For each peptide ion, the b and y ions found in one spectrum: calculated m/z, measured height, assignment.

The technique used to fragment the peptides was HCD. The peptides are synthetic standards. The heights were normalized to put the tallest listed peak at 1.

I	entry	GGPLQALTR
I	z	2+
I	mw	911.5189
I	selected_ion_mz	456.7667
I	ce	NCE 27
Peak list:
> 175.119 0.06 <y1>
> 212.103 0.36 <b3>
> 276.167 0.11 <y2>
> 294.677 0.01 <y5 2+>
> 325.187 0.12 <b4>
> 351.219 0.01 <y6 2+>
> 389.251 0.17 <y3>
> 399.745 1.00 <y7 2+>
> 428.256 0.06 <y8 2+>
> 453.246 0.05 <b5>
> 460.288 0.64 <y4>
> 524.283 0.03 <b6>
> 588.346 0.95 <y5>
> 637.367 0.01 <b7>
> 701.430 0.25 <y6>
> 738.414 0.01 <b8>
> 798.483 0.05 <y7>
//

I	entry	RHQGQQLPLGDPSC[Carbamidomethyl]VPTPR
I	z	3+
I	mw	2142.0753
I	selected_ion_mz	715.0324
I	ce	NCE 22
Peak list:
> 272.172 0.06 <y2>
> 294.167 0.05 <b2>
> 368.186 0.70 <b6 2+>
> 424.728 1.00 <b7 2+>
> 457.232 0.39 <y8 2+>
> 470.272 0.24 <y4>
> 473.254 0.19 <b8 2+>
> 514.745 0.04 <y9 2+>
> 529.796 0.40 <b9 2+>
> 558.307 0.11 <b10 2+>
> 607.306 0.08 <b5>
> 615.821 0.86 <b11 2+>
> 648.324 0.79 <y12 2+>
> 664.347 0.10 <b12 2+>
> 704.866 0.07 <y13 2+>
> 707.863 0.10 <b13 2+>
> 729.371 0.07 <y6>
> 735.365 0.10 <b6>
> 787.878 0.12 <b14 2+>
> 837.412 0.18 <b15 2+>
> 848.449 0.53 <b7>
> 913.456 0.55 <y8>
> 1028.483 0.12 <y9>
> 1085.504 0.21 <y10>
> 1198.589 0.05 <y11>
> 1230.634 0.10 <b11>
> 1295.641 0.37 <y12>
//

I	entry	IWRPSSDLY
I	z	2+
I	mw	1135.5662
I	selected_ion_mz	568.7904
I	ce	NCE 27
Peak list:
> 182.081 0.60 <y1>
> 295.165 0.09 <y2>
> 300.171 0.05 <b2>
> 410.192 0.01 <y3>
> 421.711 0.20 <b7 2+>
> 456.272 0.13 <b3>
> 478.253 0.16 <b8 2+>
> 497.224 0.01 <y4>
> 640.357 0.02 <b5>
> 681.309 0.07 <y6>
> 727.389 0.03 <b6>
> 837.410 0.13 <y7>
> 842.416 1.00 <b7>
> 955.500 0.62 <b8>
> 1023.489 0.09 <y8>
//

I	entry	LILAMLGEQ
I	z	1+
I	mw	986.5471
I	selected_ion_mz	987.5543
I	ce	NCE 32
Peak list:
> 147.076 0.32 <y1>
> 227.175 0.57 <b2>
> 276.119 0.09 <y2>
> 333.140 0.24 <y3>
> 340.259 0.60 <b3>
> 411.297 1.00 <b4>
> 446.225 0.31 <y4>
> 542.337 0.65 <b5>
> 577.265 0.17 <y5>
//

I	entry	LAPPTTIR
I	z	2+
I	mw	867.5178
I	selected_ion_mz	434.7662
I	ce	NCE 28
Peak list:
> 175.119 0.01 <y1>
> 185.128 0.04 <b2>
> 282.181 0.01 <b3>
> 288.203 0.01 <y2>
> 294.179 0.10 <y5 2+>
> 342.706 1.00 <y6 2+>
> 389.251 0.01 <y3>
> 490.298 0.03 <y4>
> 587.351 0.19 <y5>
> 684.404 0.16 <y6>
> 755.441 0.01 <y7>
//

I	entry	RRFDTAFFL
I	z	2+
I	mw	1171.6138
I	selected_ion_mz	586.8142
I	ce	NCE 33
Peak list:
> 132.102 0.16 <y1>
> 279.170 0.40 <y2>
> 288.156 1.00 <b4 2+>
> 338.680 0.17 <b5 2+>
> 374.198 0.20 <b6 2+>
> 447.733 0.64 <b7 2+>
> 521.267 0.47 <b8 2+>
> 575.305 0.18 <b4>
> 747.390 0.09 <b6>
> 894.458 0.19 <b7>
//

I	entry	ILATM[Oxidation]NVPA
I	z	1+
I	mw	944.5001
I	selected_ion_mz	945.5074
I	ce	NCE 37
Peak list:
> 187.108 0.44 <y2>
> 227.175 1.00 <b2>
> 286.176 0.26 <y3>
> 298.213 0.41 <b3>
> 399.260 0.22 <b4>
> 546.296 0.17 <b5>
> 547.254 0.33 <y5>
> 660.339 0.20 <b6>
> 759.407 0.06 <b7>
//

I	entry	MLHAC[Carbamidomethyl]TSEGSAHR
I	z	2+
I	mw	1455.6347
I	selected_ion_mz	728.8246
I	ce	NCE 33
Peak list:
> 175.119 0.12 <y1>
> 312.178 0.03 <y2>
> 382.191 0.45 <b3>
> 453.228 0.14 <b4>
> 470.247 0.02 <y4>
> 527.268 0.11 <y5>
> 538.233 0.02 <y10 2+>
> 606.762 1.00 <y11 2+>
> 613.258 0.04 <b5>
> 656.311 0.05 <y6>
> 663.304 0.10 <y12 2+>
> 714.306 0.02 <b6>
> 743.343 0.12 <y7>
> 844.391 0.18 <y8>
> 930.381 0.01 <b8>
> 987.402 0.02 <b9>
> 1004.421 0.51 <y9>
> 1075.458 0.59 <y10>
> 1212.517 0.08 <y11>
> 1282.530 0.02 <b12>
//

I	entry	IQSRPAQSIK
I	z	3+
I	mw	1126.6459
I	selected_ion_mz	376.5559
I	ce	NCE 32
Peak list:
> 147.113 1.00 <y1>
> 242.150 0.11 <b2>
> 260.197 0.26 <y2>
> 322.192 0.05 <y6 2+>
> 329.182 0.03 <b3>
> 347.229 0.17 <y3>
> 434.735 0.04 <b8 2+>
> 443.759 0.89 <y8 2+>
> 475.287 0.05 <y4>
> 491.277 0.03 <b9 2+>
> 507.788 0.88 <y9 2+>
> 546.325 0.06 <y5>
> 643.377 0.30 <y6>
> 868.464 0.28 <b8>
> 886.510 0.06 <y8>
//

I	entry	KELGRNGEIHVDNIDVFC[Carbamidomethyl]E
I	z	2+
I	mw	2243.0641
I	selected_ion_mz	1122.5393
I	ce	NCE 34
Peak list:
> 308.091 0.34 <y2>
> 455.159 0.13 <y3>
> 567.804 0.33 <b10 2+>
> 617.339 0.31 <b11 2+>
> 674.852 0.31 <b12 2+>
> 731.873 0.44 <b13 2+>
> 788.416 0.17 <b14 2+>
> 845.929 1.00 <b15 2+>
> 884.458 0.31 <b8>
> 895.463 0.38 <b16 2+>
> 968.997 0.14 <b17 2+>
> 997.543 0.28 <b9>
> 1134.601 0.14 <b10>
> 1247.536 0.09 <y10>
> 1348.697 0.09 <b12>
//

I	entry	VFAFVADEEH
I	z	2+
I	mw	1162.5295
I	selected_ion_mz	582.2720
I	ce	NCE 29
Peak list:
> 156.077 0.25 <y1>
> 247.144 0.97 <b2>
> 285.119 0.14 <y2>
> 318.181 0.58 <b3>
> 350.151 0.02 <y6 2+>
> 414.162 0.11 <y3>
> 423.685 0.04 <y7 2+>
> 459.204 0.01 <y8 2+>
> 465.250 0.13 <b4>
> 529.189 0.18 <y4>
> 532.738 0.02 <y9 2+>
> 564.318 0.02 <b5>
> 600.226 0.61 <y5>
> 635.355 0.01 <b6>
> 699.294 0.52 <y6>
> 846.363 0.50 <y7>
> 917.400 1.00 <y8>
> 1064.468 0.12 <y9>
//